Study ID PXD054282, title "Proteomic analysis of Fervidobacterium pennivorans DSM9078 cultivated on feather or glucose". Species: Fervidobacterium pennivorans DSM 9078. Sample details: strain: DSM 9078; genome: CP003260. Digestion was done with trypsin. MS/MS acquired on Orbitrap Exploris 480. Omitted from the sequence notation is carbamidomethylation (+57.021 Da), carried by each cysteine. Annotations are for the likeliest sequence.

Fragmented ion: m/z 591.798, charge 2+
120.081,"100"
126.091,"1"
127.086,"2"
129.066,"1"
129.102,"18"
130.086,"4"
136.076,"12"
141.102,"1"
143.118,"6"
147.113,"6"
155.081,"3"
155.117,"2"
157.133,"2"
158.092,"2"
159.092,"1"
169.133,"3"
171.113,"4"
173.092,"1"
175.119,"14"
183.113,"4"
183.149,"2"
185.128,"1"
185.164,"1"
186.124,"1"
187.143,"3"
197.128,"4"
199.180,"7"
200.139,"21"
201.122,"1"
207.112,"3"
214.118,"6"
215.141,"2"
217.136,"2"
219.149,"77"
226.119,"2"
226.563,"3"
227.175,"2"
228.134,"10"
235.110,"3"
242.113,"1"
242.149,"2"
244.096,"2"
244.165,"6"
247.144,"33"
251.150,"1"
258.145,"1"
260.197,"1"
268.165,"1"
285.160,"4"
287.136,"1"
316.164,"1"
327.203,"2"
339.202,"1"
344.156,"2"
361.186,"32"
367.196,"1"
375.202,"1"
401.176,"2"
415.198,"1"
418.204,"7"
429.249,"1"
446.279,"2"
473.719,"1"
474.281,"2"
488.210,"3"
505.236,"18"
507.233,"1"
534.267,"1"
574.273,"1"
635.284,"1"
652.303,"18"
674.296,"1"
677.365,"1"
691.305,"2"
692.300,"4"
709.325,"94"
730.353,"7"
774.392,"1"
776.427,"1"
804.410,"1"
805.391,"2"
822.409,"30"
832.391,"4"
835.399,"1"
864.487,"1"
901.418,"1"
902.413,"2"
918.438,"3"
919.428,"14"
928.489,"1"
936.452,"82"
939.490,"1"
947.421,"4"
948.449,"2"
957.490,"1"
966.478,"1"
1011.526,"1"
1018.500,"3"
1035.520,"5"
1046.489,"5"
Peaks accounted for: Imm-F = 120.081 | internal LG-CO = 143.118 | y1-NH3 = 158.092 | internal LG = 171.113 | y1 = 175.119 | internal VN-CO = 186.124 | internal NL-CO = 200.139 | internal VN = 214.118 | a2 = 219.149 | internal NL = 228.134 | b2 = 247.144 | y2-NH3 = 287.136 | internal VNL = 327.203 | b3-NH3 = 344.156 | b3 = 361.186 | y4-NH3 = 401.176 | y4 = 418.204 | y5-NH3 = 488.210 | y5 = 505.236 | y6 = 652.303 | y7-NH3 = 692.300 | y7 = 709.325 | b8-H2O = 804.410 | b8-NH3 = 805.391 | b8 = 822.409 | y9-H2O = 918.438 | y9-NH3 = 919.428 | y9 = 936.452 | y10-NH3 = 1018.500 | y10 = 1035.520
Peptide call: FVNLGFSGGER - almost certain, 99%
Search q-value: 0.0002 | Protein's organism: Fervidobacterium pennivorans